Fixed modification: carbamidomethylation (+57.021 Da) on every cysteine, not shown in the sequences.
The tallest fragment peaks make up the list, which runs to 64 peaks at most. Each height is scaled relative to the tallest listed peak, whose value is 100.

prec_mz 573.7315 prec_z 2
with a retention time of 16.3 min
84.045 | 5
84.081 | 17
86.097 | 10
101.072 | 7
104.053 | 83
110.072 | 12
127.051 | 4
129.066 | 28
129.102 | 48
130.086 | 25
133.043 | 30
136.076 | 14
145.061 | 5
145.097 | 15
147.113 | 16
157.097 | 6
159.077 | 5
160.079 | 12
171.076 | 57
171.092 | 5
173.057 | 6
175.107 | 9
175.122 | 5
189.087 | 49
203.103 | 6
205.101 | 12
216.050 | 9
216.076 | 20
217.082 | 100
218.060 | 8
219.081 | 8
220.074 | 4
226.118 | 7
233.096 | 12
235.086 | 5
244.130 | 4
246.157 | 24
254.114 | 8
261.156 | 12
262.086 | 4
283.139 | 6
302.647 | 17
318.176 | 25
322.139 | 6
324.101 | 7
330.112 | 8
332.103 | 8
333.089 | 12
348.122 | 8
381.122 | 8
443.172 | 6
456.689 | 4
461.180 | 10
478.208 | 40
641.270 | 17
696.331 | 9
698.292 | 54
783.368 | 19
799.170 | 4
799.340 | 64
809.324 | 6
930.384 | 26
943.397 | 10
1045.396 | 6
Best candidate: TDMTGYCGNK (prob. 99%)
Formula: C45H71N13O18S2 | Calculated mass: 1145.4481 Da | Share of listed intensity explained: 66% | Cleavages seen: 8 of 9 | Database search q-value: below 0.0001 | Protein: carbonyl reductase (NADPH) (EmuJ_000115300, A0A087VYI8) | Residues: 231-240 | Organism: Echinococcus multilocularis
Fragment ions: {"immonium K-NH3": 84.081, "immonium M": 104.053, "y1-H2O": 129.102, "y1-NH3": 130.086, "immonium C(cam)": 133.043, "immonium Y": 136.076, "y1": 147.113, "int. TG": 159.077, "a2": 189.087, "int. MT-CO": 205.101, "b2": 217.082, "int. CG": 218.060, "int. MT": 233.096, "y2-NH3": 244.130, "y2": 261.156, "y3": 318.176, "int. TGY": 322.139, "int. YC": 324.101, "b3-H2O": 330.112, "int. CGN": 332.103, "b3": 348.122, "int. GYC": 381.122, "y8-H2O^2+": 456.689, "y4-NH3": 461.180, "y4": 478.208, "y5": 641.270, "y6": 698.292, "y7": 799.340, "y8": 930.384}

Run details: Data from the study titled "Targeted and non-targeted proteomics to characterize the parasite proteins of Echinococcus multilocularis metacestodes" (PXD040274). The analysed material came from Echinococcus multilocularis. Conditions of this sample: material: metacestode vesicle tissue; method: nanoLC C18, Q Exactive, data-dependent label-free. Protease used: trypsin. Fragmentation by HCD.